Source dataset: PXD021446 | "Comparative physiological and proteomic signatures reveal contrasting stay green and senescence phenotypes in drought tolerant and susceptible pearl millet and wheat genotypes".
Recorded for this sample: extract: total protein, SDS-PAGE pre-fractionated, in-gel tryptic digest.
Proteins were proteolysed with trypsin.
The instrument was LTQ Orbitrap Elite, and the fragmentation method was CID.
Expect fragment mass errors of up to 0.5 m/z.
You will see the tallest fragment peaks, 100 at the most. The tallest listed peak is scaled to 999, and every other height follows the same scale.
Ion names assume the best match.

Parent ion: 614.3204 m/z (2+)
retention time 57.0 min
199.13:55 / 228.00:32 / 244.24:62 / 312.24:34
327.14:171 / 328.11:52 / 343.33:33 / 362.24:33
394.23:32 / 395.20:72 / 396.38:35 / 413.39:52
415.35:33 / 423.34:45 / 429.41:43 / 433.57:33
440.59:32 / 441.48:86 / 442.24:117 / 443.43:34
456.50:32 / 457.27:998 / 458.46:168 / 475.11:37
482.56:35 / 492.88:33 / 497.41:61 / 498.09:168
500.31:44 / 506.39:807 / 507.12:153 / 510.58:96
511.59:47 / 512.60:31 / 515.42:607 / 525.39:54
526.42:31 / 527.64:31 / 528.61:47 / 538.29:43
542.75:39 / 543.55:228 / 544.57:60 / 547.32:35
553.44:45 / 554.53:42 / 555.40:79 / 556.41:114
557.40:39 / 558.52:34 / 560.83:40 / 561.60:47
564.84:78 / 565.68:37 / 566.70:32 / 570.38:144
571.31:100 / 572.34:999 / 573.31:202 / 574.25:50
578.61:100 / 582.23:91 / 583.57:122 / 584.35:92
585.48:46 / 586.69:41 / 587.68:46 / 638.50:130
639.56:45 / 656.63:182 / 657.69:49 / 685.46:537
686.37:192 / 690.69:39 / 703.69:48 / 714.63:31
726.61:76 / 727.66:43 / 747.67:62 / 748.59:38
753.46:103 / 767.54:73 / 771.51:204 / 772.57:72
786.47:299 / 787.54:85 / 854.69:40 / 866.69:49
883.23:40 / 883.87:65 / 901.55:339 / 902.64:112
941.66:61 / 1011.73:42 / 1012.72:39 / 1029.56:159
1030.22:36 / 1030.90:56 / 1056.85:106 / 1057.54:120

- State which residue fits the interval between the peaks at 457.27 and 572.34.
  Taking the difference yields 115.07, in agreement with aspartate (D), residue mass 115.03.

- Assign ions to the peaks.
  y_5 at 572.34, y_4 at 457.27, y_9-H2O++ at 506.39, y_9++ at 515.42, y_6 at 685.46, y_8 at 901.55, y_7 at 786.47, b_7 at 771.51, y_5 isotope at 573.31, y_6 isotope at 686.37, b_3 at 327.14, y_4 isotope at 458.46, y_9 at 1029.56, b_6-H2O at 638.50, b_4 at 442.24, y_8 isotope at 902.64, b_7-H2O at 753.46, y_7 isotope at 787.54, b_7 isotope at 772.57, b_2 at 199.13, b_5-H2O at 525.39, b_6-H2O isotope at 639.56, b_4 isotope at 443.43

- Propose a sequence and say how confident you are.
  VVQDTIDPNAR (confidence 0.99)

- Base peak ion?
  The ion at m/z 572.34 is y_5, corresponding to the last 5 residues (DPNAR), charge 1+.

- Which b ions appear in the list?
  b2, b3, b4 and b7.